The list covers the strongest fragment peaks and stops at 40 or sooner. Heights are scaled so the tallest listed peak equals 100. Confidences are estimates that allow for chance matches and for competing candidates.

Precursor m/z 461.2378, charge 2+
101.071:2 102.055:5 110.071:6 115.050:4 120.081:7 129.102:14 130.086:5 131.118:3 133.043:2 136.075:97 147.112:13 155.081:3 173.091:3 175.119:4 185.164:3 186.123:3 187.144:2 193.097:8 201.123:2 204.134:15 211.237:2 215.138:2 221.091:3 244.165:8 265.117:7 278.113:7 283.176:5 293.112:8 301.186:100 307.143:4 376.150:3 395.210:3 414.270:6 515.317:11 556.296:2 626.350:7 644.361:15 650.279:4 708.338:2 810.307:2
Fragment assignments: y3 at 301.186, immonium Y at 136.075, y6 at 644.361, y2 at 204.134, y1-H2O at 129.102, y1 at 147.112, y5 at 515.317, int YE at 293.112, int GY-CO at 193.097, int YE-CO at 265.117, y6-H2O at 626.350, b3 at 278.113, y4 at 414.270, y3-H2O at 283.176, immonium E at 102.055, y1-NH3 at 130.086, b2 at 115.050, int GY at 221.091, y2-H2O at 186.123, y7-H2O²⁺ at 395.210, int PG at 155.081, int TI at 215.138, int TI-CO at 187.144
Putative peptide: GGYETIPGK
Confidence in the match: very high
Modifications: none
Calculated mass: 920.4603 Da
Mass error: +0.8 ppm
Explained intensity: 85%
Cleavages seen: 7 of 8
Protein: Uncharacterized protein LOC116288165 isoform X2 (LOC116288165, A0A6P8H5N4)
Precursor neutral mass: 920.461 Da

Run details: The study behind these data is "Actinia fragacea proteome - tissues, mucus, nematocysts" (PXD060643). The material is from Actinia fragacea. Recorded for this sample: extract: SDT buffer protein extract, trypsin digest. Protein cleavage by trypsin. The instrument in this experiment was Q Exactive HF.